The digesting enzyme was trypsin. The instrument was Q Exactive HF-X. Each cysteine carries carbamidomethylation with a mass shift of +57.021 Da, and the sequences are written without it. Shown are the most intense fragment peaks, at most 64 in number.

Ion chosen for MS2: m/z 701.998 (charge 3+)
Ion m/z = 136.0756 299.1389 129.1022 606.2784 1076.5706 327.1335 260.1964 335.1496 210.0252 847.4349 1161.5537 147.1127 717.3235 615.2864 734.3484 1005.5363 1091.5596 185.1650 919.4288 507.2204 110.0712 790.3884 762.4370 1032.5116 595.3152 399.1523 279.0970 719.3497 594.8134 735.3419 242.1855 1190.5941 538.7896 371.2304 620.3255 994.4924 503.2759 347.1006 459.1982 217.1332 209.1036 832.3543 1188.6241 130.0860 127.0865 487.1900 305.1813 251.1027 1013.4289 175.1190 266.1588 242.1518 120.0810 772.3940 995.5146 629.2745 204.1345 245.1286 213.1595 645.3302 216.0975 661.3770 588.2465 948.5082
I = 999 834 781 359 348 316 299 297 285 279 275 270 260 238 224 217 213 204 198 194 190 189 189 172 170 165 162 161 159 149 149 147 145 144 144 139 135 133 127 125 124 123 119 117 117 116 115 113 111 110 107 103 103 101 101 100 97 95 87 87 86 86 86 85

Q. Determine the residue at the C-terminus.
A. It is lysine (K).

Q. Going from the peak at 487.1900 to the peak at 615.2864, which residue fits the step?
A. A difference of 128.0964 is observed; it matches lysine (K), residue mass 128.0950.

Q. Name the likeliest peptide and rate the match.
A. YDAHKPGEDPFLQCADIK
Confidence: firm, 99%
Alternatives: none found

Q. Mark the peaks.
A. 110.0712 is immonium H, 120.0810 is immonium F, 129.1022 is y1-H2O, 130.0860 is y1-NH3, 136.0756 is immonium Y, 147.1127 is y1, 242.1855 is y2-H2O, 251.1027 is a2, 260.1964 is y2, 279.0970 is b2, 299.1389 is b5-H2O++, 347.1006 is int(CAD), 399.1523 is int(PGED), 459.1982 is a4, 487.1900 is b4, 507.2204 is b9++, 615.2864 is b5, 629.2745 is b11++, 717.3235 is y6-NH3, 734.3484 is y6, 847.4349 is y7, 994.4924 is y8, 1013.4289 is b9, 1091.5596 is y9

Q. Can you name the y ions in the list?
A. y1, y2, y6, y7, y8 and y9.